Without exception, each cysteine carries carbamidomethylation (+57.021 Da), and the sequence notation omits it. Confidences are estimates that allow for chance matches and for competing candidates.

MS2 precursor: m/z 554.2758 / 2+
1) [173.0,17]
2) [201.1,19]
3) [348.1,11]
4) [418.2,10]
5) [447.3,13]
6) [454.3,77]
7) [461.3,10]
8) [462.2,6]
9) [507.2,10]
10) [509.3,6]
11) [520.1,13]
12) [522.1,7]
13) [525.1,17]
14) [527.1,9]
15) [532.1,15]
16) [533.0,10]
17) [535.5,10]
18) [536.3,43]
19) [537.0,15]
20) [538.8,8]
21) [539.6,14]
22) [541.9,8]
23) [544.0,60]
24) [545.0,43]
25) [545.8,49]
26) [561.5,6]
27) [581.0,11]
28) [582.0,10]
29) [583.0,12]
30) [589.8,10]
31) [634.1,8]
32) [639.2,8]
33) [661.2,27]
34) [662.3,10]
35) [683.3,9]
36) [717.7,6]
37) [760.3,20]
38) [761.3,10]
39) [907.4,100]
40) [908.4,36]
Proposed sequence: TVFVENGADR
ID confidence: 0.99
Modified residues: none
Elemental formula: C47H74N14O17
Calculated mass: 1106.5356 Da
Precursor mass error: +1.3 ppm
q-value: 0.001
Source protein: SRCR domain-containing protein (CHLRE_04g219050v5, A0A2K3DU40)
Position in protein: 2551-2560
Order not fixed by the main ion series: T1-V2, G7-R10
Interpreted peaks: 173.0 a(2), 201.1 b(2), 348.1 b(3), 418.2 y(4), 447.3 b(4), 454.3 y(8) 2+, 532.1 y(5), 661.2 y(6), 662.3 y(6) 13C, 760.3 y(7), 761.3 y(7) 13C, 907.4 y(8), 908.4 y(8) 13C

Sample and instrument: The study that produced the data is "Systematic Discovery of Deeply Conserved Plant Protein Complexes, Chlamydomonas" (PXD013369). The biological source of the sample is Chlamydomonas reinhardtii. Sample details: run type: fraction series; strain: UTEX 2337 (cell wall-less); material: whole cells; extract: nuclear extract (CelLytic PN kit); method: size exclusion fractionation (BioSep-SEC-s4000), Orbitrap Fusion; fraction: 14. Digestion protease: trypsin. Fragment tolerance: 0.5 m/z.